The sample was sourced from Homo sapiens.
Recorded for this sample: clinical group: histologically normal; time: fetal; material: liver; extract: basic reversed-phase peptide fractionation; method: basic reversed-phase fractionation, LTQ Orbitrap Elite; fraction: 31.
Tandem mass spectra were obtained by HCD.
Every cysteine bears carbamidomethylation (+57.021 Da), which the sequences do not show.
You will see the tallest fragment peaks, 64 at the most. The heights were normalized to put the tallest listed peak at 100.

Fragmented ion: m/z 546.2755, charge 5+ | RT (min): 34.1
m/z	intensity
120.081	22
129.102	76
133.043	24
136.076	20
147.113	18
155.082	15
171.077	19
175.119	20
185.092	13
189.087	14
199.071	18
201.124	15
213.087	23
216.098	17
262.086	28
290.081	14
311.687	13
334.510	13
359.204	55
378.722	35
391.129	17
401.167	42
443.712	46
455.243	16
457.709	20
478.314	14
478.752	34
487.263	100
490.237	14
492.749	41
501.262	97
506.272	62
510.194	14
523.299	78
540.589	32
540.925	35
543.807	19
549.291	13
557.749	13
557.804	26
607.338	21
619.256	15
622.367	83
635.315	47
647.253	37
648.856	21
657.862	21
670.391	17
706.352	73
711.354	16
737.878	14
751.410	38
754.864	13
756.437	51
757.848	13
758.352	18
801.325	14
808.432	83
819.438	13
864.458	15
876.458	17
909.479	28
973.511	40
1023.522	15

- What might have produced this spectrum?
  KVLHEAEGHIVTCETNTGEVYRGK, 99%

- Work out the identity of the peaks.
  [(129.102, "y1-H2O"), (133.043, "immonium C(cam)"), (136.076, "immonium Y"), (147.113, "y1"), (311.687, "y5++"), (334.510, "b9+++"), (391.129, "internal TCE"), (455.243, "y8++"), (478.314, "b4"), (492.749, "b9-NH3++"), (501.262, "b9++"), (506.272, "y4-NH3"), (523.299, "y4"), (549.291, "b10-NH3++"), (557.804, "b10++"), (607.338, "b11++"), (622.367, "y5"), (648.856, "b12-H2O++"), (657.862, "b12++"), (737.878, "b13++"), (751.410, "y6"), (757.848, "y13++"), (758.352, "y13++ M+1"), (808.432, "y7"), (864.458, "b8"), (909.479, "y8"), (1023.522, "y9")]

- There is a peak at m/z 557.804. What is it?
  m/z 557.804, ion b10++, the first 10 residues (KVLHEAEGHI), charge 2+.